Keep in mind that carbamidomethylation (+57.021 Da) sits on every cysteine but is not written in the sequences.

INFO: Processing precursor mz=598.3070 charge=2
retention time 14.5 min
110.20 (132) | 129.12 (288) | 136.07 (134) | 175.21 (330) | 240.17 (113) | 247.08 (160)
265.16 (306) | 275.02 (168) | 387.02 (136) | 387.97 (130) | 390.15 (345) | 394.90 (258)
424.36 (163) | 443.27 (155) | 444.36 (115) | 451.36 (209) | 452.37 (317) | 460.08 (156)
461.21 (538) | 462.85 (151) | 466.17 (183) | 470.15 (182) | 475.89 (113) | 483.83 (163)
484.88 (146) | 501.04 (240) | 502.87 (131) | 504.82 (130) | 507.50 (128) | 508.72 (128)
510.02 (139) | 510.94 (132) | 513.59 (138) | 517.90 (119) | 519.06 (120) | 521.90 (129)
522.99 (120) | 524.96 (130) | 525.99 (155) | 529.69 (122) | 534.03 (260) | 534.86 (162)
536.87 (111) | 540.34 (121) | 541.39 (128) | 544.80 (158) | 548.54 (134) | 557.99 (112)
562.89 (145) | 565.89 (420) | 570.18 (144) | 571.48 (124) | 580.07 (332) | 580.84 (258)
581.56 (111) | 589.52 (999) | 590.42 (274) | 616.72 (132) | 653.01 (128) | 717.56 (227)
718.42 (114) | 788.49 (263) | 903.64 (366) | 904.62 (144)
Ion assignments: 175.21 [y_1 +R]; 717.56 [y_6]; 903.64 [y_8 +DA]; 452.37 [y_8^2]; 534.03 [y_9^2 +Y]; 571.48 [y_5-H2O]; 265.16 [a_2]; 390.15 [y_3 or b_3-H2O]; 461.21 [y_4 or b_4-H2O]; 788.49 [y_7 or b_7-H2O]; 136.07 [Y immonium]; 904.62 [y_8+i]
ID: EYDAQKASKR
Assignment confidence: 99%
Modified residues: none
Formula: C50H82N16O18
Monoisotopic mass: 1194.5993 Da
Precursor mass error: +0.1 ppm
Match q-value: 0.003
Source protein: Leucine-rich repeat-containing protein 59 (Lrrc59, Q922Q8)
Position in protein: 202-211
Species: Mus musculus
Order not fixed by the main ion series: D3-A4, Q5-K9

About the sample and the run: organism=Mus musculus. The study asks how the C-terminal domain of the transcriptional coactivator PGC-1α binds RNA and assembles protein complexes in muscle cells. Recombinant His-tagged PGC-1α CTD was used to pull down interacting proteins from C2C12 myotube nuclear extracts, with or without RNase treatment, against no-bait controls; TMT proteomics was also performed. Protein cleavage by trypsin. Fragment masses are of low resolution, good to about 0.5 m/z.